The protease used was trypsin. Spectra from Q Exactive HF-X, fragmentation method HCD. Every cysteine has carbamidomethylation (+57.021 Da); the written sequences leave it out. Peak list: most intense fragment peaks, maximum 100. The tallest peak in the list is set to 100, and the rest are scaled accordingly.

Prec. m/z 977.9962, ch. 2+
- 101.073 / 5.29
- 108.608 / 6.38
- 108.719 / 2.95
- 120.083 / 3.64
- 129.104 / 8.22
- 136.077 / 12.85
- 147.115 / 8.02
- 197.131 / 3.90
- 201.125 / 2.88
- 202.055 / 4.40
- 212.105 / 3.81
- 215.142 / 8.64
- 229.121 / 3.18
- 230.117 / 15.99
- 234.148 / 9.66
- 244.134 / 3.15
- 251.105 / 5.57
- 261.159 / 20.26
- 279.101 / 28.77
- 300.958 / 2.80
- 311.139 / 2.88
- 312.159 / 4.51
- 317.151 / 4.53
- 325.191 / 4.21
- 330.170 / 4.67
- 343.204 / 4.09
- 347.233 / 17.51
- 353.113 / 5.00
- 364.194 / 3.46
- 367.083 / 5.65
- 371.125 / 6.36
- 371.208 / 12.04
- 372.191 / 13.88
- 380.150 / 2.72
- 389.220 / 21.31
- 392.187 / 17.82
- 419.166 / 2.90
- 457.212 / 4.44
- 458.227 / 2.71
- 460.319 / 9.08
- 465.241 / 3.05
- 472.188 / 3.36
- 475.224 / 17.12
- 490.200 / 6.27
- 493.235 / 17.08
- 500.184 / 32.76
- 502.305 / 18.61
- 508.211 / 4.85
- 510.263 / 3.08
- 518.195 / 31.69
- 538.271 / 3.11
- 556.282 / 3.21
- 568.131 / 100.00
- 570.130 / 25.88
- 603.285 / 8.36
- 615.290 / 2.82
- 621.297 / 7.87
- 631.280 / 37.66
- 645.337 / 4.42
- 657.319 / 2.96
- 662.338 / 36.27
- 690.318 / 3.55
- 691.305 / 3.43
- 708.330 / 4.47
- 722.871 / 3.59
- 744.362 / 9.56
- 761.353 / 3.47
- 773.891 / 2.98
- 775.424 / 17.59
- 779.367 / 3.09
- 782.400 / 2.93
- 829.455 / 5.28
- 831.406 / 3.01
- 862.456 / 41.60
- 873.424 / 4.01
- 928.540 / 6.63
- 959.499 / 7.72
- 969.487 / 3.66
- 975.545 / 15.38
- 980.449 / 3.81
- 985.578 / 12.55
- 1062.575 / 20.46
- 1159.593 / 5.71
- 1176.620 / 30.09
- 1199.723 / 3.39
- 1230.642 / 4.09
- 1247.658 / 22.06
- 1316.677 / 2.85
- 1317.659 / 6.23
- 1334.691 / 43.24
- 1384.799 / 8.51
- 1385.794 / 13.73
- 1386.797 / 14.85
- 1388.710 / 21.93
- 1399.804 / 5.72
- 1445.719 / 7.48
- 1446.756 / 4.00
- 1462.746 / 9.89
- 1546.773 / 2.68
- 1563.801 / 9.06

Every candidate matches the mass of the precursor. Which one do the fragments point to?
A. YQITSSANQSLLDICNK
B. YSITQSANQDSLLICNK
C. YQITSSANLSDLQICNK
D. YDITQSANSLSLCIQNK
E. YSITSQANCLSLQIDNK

Answer: D (YDITQSANSLSLCIQNK). b and y ions that find a matching peak: 2 for A, 5 for B, 4 for C, 22 for D and 5 for E.

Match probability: 99%
What each peak is: 101.07 (immonium Q), 129.10 (y1-H2O), 136.08 (immonium Y), 147.12 (y1), 197.13 (int. IT-H2O), 201.13 (int. SL), 212.11 (int. TQ-H2O), 215.14 (int. IT), 229.12 (int. DI), 230.12 (int. TQ), 244.13 (y2-NH3), 251.11 (a2), 261.16 (y2), 279.10 (b2), 312.16 (int. DIT-H2O), 317.15 (int. TQS), 325.19 (int. ITQ-H2O), 330.17 (int. DIT), 343.20 (int. ITQ), 364.19 (a3), 371.21 (y3-H2O), 372.19 (y3-NH3), 389.22 (y3), 392.19 (b3), 458.23 (int. DITQ), 465.24 (a4), 475.22 (b4-H2O), 493.24 (b4), 502.31 (y4), 603.29 (b5-H2O), 621.30 (b5), 662.34 (y5), 690.32 (b6-H2O), 691.31 (b6-NH3), 708.33 (b6), 722.87 (y13-H2O++), 761.35 (b7-H2O), 773.89 (y14-NH3++), 775.42 (y6), 779.37 (b7), 782.40 (y14++), 862.46 (y7), 969.49 (precursor-NH3++), 975.55 (y8), 980.45 (b9), 1062.58 (y9), 1159.59 (y10-NH3), 1176.62 (y10), 1230.64 (y11-NH3), 1247.66 (y11), 1316.68 (y12-H2O), 1317.66 (y12-NH3), 1334.69 (y12), 1445.72 (y13-NH3), 1462.75 (y13), 1546.77 (y14-NH3), 1563.80 (y14)